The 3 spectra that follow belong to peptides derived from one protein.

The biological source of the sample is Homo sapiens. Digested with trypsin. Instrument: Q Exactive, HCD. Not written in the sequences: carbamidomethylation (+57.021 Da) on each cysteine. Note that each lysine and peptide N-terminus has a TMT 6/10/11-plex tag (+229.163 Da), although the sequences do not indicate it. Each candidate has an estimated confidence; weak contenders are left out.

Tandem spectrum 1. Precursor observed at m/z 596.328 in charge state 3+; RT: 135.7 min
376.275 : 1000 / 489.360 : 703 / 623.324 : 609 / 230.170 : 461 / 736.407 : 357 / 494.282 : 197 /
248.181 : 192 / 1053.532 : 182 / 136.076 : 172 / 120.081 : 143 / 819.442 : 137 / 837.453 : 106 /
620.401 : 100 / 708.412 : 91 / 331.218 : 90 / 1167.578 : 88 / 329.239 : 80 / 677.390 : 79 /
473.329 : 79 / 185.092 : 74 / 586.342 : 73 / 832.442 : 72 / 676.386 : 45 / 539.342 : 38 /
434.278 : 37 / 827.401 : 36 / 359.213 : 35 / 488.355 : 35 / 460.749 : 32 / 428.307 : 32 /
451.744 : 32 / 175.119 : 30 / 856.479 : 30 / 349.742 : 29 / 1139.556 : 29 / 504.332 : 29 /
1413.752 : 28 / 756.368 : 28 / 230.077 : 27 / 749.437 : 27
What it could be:
1) TYELTTDNMLK | 0.99
What each peak is: 376.275: y1; 489.360: y2; 620.401: y3; 331.218: b1; 494.282: b2; 623.324: b3; 736.407: b4; 837.453: b5; 1053.532: b7; 1167.578: b8; 359.213: y4-NH3²⁺; 832.442: y5-NH3; 819.442: b5-H2O; 708.412: a4; 230.077: internal DN; 136.076: immonium Y; 230.170: whole tag

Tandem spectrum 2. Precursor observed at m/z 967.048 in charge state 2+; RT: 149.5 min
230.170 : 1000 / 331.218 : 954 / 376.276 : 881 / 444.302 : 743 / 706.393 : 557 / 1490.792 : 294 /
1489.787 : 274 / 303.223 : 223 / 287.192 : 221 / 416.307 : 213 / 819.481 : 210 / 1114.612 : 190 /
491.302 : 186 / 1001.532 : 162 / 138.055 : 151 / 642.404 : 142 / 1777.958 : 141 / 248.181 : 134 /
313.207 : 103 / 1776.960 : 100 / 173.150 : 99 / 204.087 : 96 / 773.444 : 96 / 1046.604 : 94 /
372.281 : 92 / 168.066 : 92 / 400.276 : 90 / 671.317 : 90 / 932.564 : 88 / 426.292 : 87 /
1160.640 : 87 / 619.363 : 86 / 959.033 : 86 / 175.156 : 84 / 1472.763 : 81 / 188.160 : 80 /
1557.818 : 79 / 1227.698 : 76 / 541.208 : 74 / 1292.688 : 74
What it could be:
1) TLPTMNNLISQDK | 0.99
What each peak is: 376.276: y1; 491.302: y2; 619.363: y3; 706.393: y4; 819.481: y5; 932.564: y6; 1046.604: y7; 1160.640: y8; 1489.787: y11; 331.218: b1; 444.302: b2; 642.404: b4; 773.444: b5; 1001.532: b7; 1114.612: b8; 1227.698: b9; 1557.818: b12; 1472.763: y11-NH3; 426.292: b2-H2O; 303.223: a1; 416.307: a2; 671.317: internal PTMNNL; 230.170: whole tag; 1490.792: y11 13C

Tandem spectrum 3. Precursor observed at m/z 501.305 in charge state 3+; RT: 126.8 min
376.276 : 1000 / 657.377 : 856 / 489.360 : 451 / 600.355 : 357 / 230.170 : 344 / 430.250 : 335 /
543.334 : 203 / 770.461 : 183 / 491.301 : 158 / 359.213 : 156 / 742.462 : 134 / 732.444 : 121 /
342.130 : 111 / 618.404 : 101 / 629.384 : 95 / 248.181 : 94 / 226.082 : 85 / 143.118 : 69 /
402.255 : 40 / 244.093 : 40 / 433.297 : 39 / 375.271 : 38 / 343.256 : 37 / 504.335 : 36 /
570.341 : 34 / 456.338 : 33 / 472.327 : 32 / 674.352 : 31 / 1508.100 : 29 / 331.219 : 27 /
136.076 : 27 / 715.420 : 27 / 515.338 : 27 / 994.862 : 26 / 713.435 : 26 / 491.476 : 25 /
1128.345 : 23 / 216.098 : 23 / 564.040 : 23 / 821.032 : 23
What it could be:
1) EALGGINELK | 0.99
What each peak is: 376.276: y1; 489.360: y2; 618.404: y3; 732.444: y4; 359.213: b1; 430.250: b2; 543.334: b3; 600.355: b4; 657.377: b5; 770.461: b6; 715.420: y4-NH3; 331.219: a1; 402.255: a2; 515.338: a3; 629.384: a5; 742.462: a6; 216.098: internal NE-CO; 226.082: internal NE-H2O; 244.093: internal NE; 230.170: whole tag

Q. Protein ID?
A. E3 ubiquitin-protein ligase RNF213 (RNF213, Q63HN8).